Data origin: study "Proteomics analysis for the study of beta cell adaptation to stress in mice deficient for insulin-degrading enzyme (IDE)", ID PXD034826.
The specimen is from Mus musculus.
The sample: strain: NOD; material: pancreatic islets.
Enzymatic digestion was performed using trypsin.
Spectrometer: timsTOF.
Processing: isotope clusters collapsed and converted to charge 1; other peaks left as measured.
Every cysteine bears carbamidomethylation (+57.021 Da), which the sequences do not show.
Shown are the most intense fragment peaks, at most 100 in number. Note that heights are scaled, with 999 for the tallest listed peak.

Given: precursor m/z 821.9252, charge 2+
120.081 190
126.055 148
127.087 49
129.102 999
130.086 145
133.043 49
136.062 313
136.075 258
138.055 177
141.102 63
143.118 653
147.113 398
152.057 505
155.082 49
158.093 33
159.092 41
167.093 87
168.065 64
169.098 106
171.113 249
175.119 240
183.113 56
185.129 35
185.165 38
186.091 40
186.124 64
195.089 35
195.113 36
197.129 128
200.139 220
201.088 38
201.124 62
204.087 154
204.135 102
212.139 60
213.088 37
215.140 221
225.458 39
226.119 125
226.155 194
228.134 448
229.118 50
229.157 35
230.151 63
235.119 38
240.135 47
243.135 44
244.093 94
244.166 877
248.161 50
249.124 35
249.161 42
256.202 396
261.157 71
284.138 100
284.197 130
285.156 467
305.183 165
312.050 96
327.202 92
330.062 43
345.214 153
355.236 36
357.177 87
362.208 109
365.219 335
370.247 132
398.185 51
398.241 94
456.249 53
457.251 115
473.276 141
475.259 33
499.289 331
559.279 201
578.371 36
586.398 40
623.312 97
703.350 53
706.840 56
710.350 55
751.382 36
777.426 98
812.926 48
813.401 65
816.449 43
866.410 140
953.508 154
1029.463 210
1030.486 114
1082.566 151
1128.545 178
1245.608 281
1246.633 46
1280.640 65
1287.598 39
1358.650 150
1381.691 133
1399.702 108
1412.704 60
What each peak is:
129.10  y1-H2O
130.09  y1-NH3
136.08  imm(Y)
143.12  a2
147.11  y1
171.11  b2
226.16  y2-H2O
244.17  y2
285.16  b3
327.20  y3-H2O
345.21  y3
370.25  a4
398.24  b4
586.40  y5
623.31  y10++
812.93  precursor-H2O++
813.40  precursor-NH3++
816.45  y7
953.51  y8
1082.57  y9
1245.61  y10
1280.64  b11-H2O
1381.69  b12-H2O
1399.70  b12
Assignment: GLNIYEHDDKLTPK
Confidence in the match: very strong
Precursor mass error: -0.2 ppm
Explained intensity: 41%
Bonds covered: 10 of 13
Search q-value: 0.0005
Protein: Radixin (Rdx, P26043)
Protein's organism: Mus musculus
Precursor neutral mass: 1641.836 Da
Termini: one end was not made by the enzyme